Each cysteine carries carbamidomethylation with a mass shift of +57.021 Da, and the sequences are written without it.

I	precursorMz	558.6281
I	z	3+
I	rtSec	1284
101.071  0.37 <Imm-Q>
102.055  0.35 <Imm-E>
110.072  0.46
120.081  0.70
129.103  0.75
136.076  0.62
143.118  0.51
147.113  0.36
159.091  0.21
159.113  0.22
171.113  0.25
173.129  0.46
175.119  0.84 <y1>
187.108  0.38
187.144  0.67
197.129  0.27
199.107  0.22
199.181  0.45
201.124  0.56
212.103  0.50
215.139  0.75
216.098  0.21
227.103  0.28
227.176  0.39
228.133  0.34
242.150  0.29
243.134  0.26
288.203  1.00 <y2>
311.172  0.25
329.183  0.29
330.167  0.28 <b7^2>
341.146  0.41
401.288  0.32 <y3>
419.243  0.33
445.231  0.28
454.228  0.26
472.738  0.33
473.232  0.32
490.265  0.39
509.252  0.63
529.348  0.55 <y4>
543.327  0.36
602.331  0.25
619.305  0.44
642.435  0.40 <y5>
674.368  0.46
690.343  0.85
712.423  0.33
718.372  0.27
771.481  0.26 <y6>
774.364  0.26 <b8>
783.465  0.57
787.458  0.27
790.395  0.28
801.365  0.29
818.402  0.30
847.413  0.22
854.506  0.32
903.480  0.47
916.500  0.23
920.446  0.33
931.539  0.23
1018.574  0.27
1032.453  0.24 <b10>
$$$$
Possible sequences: {"KTGDGLSDEELQLLR": "near certain, 99%"}
Formula: C70H120N20O27 | Intensity explained: 19% | Bonds covered: 8 of 14 | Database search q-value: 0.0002 | Taxon: Vibrio cholerae | Precursor neutral mass: 1672.862 Da | Stretches of unproven order: K1-S7

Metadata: Derived from Vibrio cholerae O1 biovar El Tor str. N16961. Sample details: strain: N16961; material: membrane fraction; fraction: gel band 10. The peptides result from digestion with trypsin. The instrument was Orbitrap Fusion Lumos.